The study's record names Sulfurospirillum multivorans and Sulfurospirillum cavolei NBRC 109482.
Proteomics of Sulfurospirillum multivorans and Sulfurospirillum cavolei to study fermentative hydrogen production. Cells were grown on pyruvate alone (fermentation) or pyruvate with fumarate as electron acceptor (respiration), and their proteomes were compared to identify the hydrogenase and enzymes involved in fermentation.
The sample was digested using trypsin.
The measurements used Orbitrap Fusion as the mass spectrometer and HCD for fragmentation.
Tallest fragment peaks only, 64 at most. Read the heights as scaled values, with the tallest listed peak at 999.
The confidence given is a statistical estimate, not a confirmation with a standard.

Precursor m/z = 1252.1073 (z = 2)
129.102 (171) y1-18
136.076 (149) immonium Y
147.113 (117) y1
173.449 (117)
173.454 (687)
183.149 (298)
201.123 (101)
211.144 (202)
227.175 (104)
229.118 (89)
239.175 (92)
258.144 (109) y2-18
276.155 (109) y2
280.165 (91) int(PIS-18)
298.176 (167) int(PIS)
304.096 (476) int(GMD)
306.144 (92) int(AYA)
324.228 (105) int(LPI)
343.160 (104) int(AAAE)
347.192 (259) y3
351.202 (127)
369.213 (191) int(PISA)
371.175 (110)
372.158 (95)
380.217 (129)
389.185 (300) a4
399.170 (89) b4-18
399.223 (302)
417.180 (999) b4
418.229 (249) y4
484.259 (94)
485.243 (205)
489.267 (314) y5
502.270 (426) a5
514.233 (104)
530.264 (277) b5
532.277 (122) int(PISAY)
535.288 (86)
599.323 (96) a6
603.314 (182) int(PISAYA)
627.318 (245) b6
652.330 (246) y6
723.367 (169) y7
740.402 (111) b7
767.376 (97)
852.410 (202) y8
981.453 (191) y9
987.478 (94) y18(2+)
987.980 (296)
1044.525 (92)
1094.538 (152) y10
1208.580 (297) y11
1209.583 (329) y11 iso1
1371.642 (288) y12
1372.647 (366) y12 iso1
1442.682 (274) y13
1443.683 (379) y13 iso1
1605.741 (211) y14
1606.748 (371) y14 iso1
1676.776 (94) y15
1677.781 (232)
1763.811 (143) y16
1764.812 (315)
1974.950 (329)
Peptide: IGMDLPISAYAYNLEEAYAAAEK
Reliability: 0.99
Modified residues: none; Error: +0.5 ppm; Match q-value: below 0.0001; Species: Sulfurospirillum multivorans; Observed mass: 2502.200 Da